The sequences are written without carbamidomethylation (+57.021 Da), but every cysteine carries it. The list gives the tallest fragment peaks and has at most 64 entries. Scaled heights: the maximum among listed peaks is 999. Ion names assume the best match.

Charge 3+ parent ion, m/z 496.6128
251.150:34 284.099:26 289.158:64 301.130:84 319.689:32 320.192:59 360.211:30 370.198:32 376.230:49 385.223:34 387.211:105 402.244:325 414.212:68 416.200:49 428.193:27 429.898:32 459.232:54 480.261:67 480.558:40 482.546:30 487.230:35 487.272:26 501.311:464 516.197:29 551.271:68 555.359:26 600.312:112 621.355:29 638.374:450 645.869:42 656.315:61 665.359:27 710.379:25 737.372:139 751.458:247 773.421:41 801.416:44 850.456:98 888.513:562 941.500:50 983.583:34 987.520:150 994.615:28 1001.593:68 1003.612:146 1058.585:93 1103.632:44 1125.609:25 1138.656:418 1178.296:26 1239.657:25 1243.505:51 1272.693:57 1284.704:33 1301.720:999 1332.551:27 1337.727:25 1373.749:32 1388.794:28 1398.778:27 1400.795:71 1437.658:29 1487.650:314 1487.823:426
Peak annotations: y(3) +GGR (289.158) | y(4) +L (402.244) | y(5) +V (501.311) | y(6) +H (638.374) | y(6)++ (319.689) | y(7) +I (751.458) | y(7)++ (376.230) | y(8) +H (888.513) | y(9) +L (1001.593) | y(10) +H (1138.656) | y(11) +Y (1301.720) | y(12) +V (1400.795) | b(4) (487.230) | b(5) +L (600.312) | b(6) +H (737.372) | b(7) +I (850.456) | b(8) +H (987.520) | y(4)-NH3 (385.223) | y(6)-NH3 (621.355) | y(11)-NH3 (1284.704) | a(4) (459.232) | precursor (1487.823) | HL internal (251.150) | YH internal (301.130) | YHL internal (414.212) | HIHV internal (487.272) | YHLH internal (551.271)
Top hit: SVYHLHIHVLGGR
Probability: 50%
Other contenders: SVYHIHLHVLGGR, 50%
These differ only by I and L, which have the same mass.
Precursor neutral mass: 1486.817 Da

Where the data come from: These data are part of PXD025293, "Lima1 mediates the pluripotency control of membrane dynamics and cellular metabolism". Sample origin: Mus musculus. Sample conditions: treatment: proximity-dependent biotinylation of Lima1 interactors; extract: anti-biotin antibody enrichment of biotinylated peptides. Peptides were generated by digestion with trypsin. Instrument used: timsTOF Pro. Processing: isotope clusters collapsed and converted to charge 1; other peaks left as measured.